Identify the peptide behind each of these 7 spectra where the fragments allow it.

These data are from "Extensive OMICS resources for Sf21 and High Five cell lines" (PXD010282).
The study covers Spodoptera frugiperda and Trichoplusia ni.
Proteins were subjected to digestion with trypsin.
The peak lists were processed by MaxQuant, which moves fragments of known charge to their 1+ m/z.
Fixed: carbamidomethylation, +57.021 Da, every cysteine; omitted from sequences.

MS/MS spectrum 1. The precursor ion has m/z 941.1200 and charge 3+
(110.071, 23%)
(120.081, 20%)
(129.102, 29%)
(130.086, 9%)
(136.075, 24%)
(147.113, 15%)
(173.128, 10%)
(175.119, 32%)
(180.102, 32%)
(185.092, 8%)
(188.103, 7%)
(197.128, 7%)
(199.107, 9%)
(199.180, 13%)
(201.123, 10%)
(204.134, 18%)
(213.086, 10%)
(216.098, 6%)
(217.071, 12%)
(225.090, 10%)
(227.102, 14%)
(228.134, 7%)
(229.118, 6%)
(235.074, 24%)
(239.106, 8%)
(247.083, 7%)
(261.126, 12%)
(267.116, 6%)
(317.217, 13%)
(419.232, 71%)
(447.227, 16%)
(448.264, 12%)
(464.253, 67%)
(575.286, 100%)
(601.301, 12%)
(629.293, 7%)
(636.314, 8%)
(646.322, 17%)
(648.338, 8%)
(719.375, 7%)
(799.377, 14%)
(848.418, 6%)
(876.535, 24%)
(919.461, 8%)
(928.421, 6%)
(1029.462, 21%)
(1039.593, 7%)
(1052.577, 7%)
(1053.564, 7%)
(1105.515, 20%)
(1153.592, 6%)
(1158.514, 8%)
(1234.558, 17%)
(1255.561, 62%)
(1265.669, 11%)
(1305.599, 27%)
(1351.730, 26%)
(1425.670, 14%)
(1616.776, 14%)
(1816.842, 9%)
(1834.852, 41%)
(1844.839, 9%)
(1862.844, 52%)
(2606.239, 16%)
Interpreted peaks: 175.119: y1; 136.075: Imm-Y; 1265.669: y12; 1052.577: y10; 188.103: a2; 216.098: b2; 928.421: b18(2+)
Likeliest peptide: NTPSASRPANNSEDNNVSSYLSGLLGR with an M+1 precursor
Reliability: 0.40
Runners-up: NTPSASRPANNSEDN(deam)NVSSYLSGLLGR [0.05]

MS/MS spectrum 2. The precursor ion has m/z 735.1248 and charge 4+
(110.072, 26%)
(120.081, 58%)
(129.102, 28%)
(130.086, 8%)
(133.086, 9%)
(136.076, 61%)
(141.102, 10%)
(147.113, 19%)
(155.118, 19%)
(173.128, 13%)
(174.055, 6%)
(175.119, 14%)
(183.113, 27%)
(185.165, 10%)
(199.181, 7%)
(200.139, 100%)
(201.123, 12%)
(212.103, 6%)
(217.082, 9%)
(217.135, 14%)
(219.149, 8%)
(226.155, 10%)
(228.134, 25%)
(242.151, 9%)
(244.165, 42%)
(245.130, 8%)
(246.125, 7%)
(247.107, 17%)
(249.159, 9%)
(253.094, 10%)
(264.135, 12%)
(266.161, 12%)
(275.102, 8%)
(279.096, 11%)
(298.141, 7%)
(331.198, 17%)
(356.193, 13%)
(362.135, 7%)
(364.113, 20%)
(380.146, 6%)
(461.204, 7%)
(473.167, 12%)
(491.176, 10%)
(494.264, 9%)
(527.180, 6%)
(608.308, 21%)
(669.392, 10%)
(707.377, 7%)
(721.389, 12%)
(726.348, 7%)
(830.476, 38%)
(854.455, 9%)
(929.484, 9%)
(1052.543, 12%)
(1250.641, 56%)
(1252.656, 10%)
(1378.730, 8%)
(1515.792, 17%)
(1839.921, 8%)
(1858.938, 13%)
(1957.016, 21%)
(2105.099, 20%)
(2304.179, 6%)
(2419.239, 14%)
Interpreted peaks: 200.139: a2; 136.076: Imm-Y; 120.081: Imm-F; 1250.641: y10; 244.165: y2; 129.102: y1-18; 183.113: internal-TV-18; 110.072: Imm-H; 228.134: b2; 608.308: y5; 1957.016: y16; 147.113: y1; 1515.792: y12; 331.198: y3; 2419.239: y20; 173.128: internal-TV-28; 356.193: b3; 721.389: y6; 201.123: internal-TV; 1052.543: y17(2+); 266.161: internal-HK; 279.096: internal-YD; 253.094: internal-DH; 226.155: y2-18; 929.484: y15(2+); 217.082: internal-DT; 242.151: internal-LQ; 494.264: y4; 1839.921: y15-18; 130.086: y1-17; 1378.730: y11; 362.135: internal-YDT-18; 2304.179: y19; 380.146: internal-YDT
Likeliest peptide: NLQYDTVFVNLDHKPEW(kyn)LLNYSPK
Reliability: 0.85
Modified residues: oxidation to kynurenine on W17; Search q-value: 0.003; Protein match: Glutathione S-transferase GST omega1 (SFRICE010915.2, A0A2H1WH63); Taxon: Spodoptera frugiperda

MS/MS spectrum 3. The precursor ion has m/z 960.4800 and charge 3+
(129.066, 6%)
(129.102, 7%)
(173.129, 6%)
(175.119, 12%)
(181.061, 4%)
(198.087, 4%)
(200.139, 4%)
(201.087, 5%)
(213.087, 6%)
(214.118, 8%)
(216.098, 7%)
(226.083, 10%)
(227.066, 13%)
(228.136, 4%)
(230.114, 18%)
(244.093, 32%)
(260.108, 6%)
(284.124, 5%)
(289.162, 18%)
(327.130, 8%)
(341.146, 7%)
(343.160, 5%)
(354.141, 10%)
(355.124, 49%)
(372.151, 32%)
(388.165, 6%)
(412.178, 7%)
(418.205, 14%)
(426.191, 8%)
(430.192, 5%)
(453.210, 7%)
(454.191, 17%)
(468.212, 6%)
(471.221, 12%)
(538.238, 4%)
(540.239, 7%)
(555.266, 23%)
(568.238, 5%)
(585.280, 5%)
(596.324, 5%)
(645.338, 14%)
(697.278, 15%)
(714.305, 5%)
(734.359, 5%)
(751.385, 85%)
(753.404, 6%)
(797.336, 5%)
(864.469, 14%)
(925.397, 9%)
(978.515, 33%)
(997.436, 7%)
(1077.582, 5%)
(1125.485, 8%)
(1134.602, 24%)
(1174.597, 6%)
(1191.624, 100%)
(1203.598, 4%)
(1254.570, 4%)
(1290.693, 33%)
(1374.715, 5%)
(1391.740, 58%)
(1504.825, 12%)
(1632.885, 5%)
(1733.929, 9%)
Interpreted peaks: 1191.624: y11; 751.385: y6; 1391.740: y13; 355.124: b3-17; 978.515: y8; 1290.693: y12; 372.151: b3; 244.093: b2; 1134.602: y10; 555.266: y4; 230.114: internal-TQ; 289.162: y2; 454.191: b4-17; 697.278: b6-17; 418.205: y3; 864.469: y7; 227.066: b2-17; 1504.825: y14; 175.119: y1; 471.221: b4; 226.083: b2-18; 354.141: b3-18; 925.397: b8-18; 1733.929: y16; 1125.485: b10-18; 214.118: internal-VN; 453.210: b4-18; 216.098: a2; 1174.597: y11-17; 714.305: b6; 1077.582: y9; 201.087: internal-AE; 430.192: internal-ETQA; 797.336: b7-18; 734.359: y6-17; 1374.715: y13-17; 568.238: b5-17; 1632.885: y15; 343.160: internal-DQV; 228.136: internal-QV; 1203.598: y22(2+); 200.139: internal-QV-28; 538.238: y4-17
Likeliest peptide: QDQVNETQAETQITVGGVNLPVHENR with an M+3 precursor
Reliability: 0.99
Modified residues: none; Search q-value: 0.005; Protein match: Alkylated DNA repair protein alkB homolog 8 (LOC118263392, A0A9R0F4A7); Taxon: Spodoptera frugiperda

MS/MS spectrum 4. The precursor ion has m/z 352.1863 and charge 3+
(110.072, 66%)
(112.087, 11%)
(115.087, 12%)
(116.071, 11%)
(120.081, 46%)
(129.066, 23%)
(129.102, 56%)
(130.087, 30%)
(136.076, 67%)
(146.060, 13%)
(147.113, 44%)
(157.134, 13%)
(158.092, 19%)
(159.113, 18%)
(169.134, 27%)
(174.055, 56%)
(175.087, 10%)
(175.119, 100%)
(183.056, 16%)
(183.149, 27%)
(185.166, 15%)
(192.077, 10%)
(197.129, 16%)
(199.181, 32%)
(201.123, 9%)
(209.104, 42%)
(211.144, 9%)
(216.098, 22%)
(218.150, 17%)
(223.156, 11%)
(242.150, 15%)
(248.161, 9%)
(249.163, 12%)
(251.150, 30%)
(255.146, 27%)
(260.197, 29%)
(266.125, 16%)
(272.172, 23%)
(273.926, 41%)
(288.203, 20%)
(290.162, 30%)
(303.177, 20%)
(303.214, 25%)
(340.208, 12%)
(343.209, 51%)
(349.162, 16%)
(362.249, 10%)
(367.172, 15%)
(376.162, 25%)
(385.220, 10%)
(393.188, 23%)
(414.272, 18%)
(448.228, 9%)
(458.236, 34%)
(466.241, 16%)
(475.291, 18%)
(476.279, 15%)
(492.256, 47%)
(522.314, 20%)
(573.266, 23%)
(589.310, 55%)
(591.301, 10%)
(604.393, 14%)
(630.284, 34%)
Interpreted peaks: 175.119: y1; 110.072: Imm-H; 589.310: y4; 492.256: y3; 209.104: b2; 376.162: y2-17; 393.188: y2; 158.092: y1-17; 466.241: b5; 349.162: b4-18; 266.125: b3; 367.172: b4; 112.087: Imm-R-17; 175.087: b4-18(2+); 448.228: b5-18
Likeliest peptide: AHGTVPVW(diox)R
Reliability: 0.90
Modified residues: dioxidation on W8; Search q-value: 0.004

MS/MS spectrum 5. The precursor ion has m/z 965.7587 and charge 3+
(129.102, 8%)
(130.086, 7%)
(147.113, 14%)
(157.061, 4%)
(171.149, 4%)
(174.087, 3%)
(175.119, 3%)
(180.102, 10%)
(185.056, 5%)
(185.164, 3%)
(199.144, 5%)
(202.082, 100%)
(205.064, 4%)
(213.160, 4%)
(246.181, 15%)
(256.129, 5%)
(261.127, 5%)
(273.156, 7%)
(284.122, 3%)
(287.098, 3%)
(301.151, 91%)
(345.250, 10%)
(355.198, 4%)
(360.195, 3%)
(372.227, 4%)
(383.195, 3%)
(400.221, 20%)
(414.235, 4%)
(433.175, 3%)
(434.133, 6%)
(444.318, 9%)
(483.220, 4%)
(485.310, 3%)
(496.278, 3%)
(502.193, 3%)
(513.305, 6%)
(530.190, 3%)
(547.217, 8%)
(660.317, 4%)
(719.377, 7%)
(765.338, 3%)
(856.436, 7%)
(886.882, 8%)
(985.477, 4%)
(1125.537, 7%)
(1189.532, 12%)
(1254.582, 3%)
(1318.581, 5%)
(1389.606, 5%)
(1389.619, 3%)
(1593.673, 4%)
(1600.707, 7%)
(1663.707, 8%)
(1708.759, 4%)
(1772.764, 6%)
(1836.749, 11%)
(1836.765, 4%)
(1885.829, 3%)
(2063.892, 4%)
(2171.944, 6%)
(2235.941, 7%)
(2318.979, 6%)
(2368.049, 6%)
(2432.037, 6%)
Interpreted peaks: 202.082: b2; 301.151: b3; 400.221: b4; 246.181: y2; 147.113: y1; 1189.532: y10; 345.250: y3; 444.318: y4; 129.102: y1-18; 130.086: y1-17; 273.156: a3; 1125.537: y10-64; 719.377: y6; 856.436: y7; 513.305: b5; 2318.979: y22-64; 185.056: b2-17; 199.144: internal-VV; 1318.581: y11; 171.149: internal-VV-28; 205.064: internal-GM(ox); 372.227: a4; 213.160: internal-VL; 985.477: y8; 287.098: internal-GDN; 360.195: y6(2+); 1254.582: y11-64; 496.278: b5-17; 383.195: b4-17; 185.164: internal-VL-28; 485.310: a5; 284.122: b3-17; 1389.619: y12; 174.087: a2
Likeliest peptide: SNVVLMGDNIGDAGM(diox)AEGM(ox)EHCDVVVK
Reliability: 0.85
Modified residues: dioxidation on M15 and oxidation on M19

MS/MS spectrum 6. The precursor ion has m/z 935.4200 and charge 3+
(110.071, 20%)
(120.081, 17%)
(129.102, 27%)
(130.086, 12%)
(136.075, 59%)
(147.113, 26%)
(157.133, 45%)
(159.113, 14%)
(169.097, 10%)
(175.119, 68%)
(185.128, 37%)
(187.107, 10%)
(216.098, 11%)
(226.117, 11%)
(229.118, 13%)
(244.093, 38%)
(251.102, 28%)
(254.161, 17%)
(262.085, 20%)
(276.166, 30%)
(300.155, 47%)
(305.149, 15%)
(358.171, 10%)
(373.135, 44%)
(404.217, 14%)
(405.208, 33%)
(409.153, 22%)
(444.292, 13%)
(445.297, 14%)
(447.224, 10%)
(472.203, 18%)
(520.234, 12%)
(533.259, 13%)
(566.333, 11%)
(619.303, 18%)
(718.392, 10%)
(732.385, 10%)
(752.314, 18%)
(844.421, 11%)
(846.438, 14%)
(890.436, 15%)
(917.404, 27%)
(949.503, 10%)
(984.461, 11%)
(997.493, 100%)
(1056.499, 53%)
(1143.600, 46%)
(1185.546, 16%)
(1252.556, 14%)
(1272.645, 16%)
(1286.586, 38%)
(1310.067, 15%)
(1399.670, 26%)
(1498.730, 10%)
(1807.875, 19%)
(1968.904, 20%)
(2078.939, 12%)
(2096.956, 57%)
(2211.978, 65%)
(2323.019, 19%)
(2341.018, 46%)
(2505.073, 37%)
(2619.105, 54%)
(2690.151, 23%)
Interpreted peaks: 175.119: y1; 2211.978: y18; 136.075: Imm-Y; 2096.956: y17; 2619.105: y21; 300.155: b3; 1143.600: y10; 2341.018: y19; 157.133: a2; 185.128: b2; 405.208: y3; 276.166: y2; 2690.151: y22; 2323.019: y19-18; 1807.875: y15; 619.303: y5; 1272.645: y11; 1310.067: y21(2+); 846.438: y7; 1252.556: y20(2+); 2078.939: y17-18; 520.234: y4; 984.461: y16(2+); 732.385: y6
Likeliest peptide: LADYEDECYTRDEPSLNLVDETR with an M+1 precursor
Reliability: 0.99
Modified residues: only the fixed ones; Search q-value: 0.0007

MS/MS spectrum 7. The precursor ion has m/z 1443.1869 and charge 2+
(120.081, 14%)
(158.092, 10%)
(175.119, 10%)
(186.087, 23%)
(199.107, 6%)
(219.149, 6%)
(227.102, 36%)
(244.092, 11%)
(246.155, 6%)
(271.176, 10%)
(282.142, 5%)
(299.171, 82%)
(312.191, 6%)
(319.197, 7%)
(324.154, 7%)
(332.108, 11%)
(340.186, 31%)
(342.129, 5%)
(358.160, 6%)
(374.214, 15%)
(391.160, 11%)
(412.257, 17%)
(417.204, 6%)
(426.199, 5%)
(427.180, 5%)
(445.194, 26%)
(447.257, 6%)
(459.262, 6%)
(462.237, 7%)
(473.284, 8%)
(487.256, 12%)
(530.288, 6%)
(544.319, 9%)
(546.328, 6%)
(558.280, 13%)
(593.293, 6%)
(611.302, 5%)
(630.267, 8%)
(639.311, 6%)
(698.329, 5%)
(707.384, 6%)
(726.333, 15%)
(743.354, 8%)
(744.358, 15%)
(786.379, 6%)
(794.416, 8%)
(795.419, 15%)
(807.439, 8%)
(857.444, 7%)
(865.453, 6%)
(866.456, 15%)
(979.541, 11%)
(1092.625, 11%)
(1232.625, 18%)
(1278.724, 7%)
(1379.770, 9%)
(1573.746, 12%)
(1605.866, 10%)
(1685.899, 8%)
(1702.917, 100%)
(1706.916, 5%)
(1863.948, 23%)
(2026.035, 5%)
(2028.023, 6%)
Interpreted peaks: 1232.625: y11; 120.081: Imm-F; 1573.746: y14; 807.439: y7; 319.197: y3; 447.257: y4; 546.328: y5; 219.149: a2
Likeliest peptide: FVDGAPEIFSTFPEDPVNDFNVQTAK with an M+1 precursor
Reliability: 0.60